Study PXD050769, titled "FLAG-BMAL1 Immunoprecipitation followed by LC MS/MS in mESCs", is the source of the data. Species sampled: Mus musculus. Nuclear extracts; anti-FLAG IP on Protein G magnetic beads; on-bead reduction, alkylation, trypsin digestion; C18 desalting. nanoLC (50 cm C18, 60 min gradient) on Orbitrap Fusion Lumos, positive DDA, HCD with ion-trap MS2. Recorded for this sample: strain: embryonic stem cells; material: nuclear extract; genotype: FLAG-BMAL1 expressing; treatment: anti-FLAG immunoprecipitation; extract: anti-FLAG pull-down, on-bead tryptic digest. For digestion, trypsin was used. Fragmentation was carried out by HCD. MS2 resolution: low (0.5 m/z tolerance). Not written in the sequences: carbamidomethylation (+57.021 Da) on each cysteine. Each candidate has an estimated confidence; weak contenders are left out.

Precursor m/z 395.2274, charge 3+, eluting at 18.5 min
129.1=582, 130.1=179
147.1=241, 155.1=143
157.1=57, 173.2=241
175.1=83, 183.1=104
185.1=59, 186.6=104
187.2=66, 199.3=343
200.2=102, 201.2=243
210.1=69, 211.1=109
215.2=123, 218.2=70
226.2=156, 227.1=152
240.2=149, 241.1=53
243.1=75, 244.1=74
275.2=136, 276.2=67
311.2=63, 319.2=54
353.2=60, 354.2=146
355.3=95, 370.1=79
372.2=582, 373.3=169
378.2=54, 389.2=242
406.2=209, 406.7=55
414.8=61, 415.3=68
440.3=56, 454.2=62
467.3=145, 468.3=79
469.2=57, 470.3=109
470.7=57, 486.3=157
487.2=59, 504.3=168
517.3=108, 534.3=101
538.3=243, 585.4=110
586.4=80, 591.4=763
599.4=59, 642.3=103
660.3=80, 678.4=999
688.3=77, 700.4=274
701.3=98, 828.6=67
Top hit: LLEKDVNPGAK (firm)
PTMs: none; Formula: C52H90N14O17; Calculated mass: 1182.6608 Da; Error: -0.4 ppm; Taxon: Mus musculus
Peaks accounted for:
129.1=582 "y1-H2O", 130.1=179 "?"
147.1=241 "y1", 155.1=143 "?"
157.1=57 "?", 173.2=241 "?"
175.1=83 "?", 183.1=104 "?"
185.1=59 "?", 186.6=104 "y4²⁺"
187.2=66 "?", 199.3=343 "a2"
200.2=102 "?", 201.2=243 "y2-NH3"
210.1=69 "?", 211.1=109 "?"
215.2=123 "?", 218.2=70 "y2"
226.2=156 "?", 227.1=152 "?"
240.2=149 "?", 241.1=53 "?"
243.1=75 "?", 244.1=74 "?"
275.2=136 "y3", 276.2=67 "?"
311.2=63 "?", 319.2=54 "?"
353.2=60 "?", 354.2=146 "y4-H2O"
355.3=95 "?", 370.1=79 "?"
372.2=582 "y4", 373.3=169 "y4 13C"
378.2=54 "?", 389.2=242 "prec-H2O³⁺"
406.2=209 "?", 406.7=55 "?"
414.8=61 "y8²⁺", 415.3=68 "?"
440.3=56 "?", 454.2=62 "?"
467.3=145 "b4-NH3", 468.3=79 "?"
469.2=57 "?", 470.3=109 "?"
470.7=57 "?", 486.3=157 "y5"
487.2=59 "y5 13C", 504.3=168 "?"
517.3=108 "?", 534.3=101 "?"
538.3=243 "?", 585.4=110 "y6"
586.4=80 "?", 591.4=763 "?"
599.4=59 "b5", 642.3=103 "?"
660.3=80 "?", 678.4=999 "?"
688.3=77 "?", 700.4=274 "y7"
701.3=98 "y7 13C", 828.6=67 "y8"